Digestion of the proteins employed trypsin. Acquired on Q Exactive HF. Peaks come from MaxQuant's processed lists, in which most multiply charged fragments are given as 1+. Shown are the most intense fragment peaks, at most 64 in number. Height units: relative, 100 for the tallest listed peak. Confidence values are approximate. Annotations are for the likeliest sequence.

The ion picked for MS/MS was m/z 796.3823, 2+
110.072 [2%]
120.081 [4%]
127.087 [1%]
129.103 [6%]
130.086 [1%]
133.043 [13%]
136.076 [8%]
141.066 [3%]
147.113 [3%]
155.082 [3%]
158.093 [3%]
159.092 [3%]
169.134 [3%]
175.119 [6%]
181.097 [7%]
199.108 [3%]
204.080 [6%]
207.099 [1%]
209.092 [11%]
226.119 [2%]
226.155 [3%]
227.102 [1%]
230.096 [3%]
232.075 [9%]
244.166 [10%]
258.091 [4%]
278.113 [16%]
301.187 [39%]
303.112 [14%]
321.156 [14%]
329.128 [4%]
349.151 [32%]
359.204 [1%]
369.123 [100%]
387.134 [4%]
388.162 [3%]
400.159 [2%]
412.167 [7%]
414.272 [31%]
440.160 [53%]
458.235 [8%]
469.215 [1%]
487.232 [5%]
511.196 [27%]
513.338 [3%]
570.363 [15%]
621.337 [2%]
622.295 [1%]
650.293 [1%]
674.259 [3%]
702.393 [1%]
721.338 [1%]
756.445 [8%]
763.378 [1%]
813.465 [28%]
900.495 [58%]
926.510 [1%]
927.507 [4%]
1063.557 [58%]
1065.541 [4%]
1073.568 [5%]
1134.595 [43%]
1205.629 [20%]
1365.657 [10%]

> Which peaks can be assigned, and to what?
mz,ion
147.113,y1
244.166,y2
301.187,y3
414.272,y4
513.338,y5
570.363,y6
756.445,y7
813.465,y8
900.495,y9
1063.557,y10
1134.595,y11
1205.629,y12
1365.657,y13
227.102,b2
387.134,b3
129.103,y1-H2O
130.086,y1-NH3
226.155,y2-H2O
209.092,b2-H2O
369.123,b3-H2O
440.160,b4-H2O
511.196,b5-H2O
674.259,b6-H2O
199.108,a2
127.087,internal-GP-CO
155.082,internal-GP
204.080,internal-C[+57.0215]A-CO
230.096,internal-PC[+57.0215]-CO
232.075,internal-C[+57.0215]A
258.091,internal-PC[+57.0215]
303.112,internal-C[+57.0215]AA
329.128,internal-PC[+57.0215]A
388.162,internal-SGWG
133.043,imm(C(cam))
136.076,imm(Y)
159.092,imm(W)

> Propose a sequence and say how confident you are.
EPC[+57.0215]AAYSGWGVIGPK - firm

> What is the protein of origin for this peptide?
D-serine dehydratase-like domain-containing protein (BJF96_g6088, A0AA45AKK7), residues 360 to 374; number of other genes with the same peptide: 1.

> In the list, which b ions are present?
b2 and b3.

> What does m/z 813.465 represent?
Peak at m/z 813.465, assigned y8: the last 8 residues (GWGVIGPK), charge 1+.

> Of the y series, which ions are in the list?
y1, y2, y3, y4, y5, y6, y7, y8, y9, y10, y11, y12 and y13.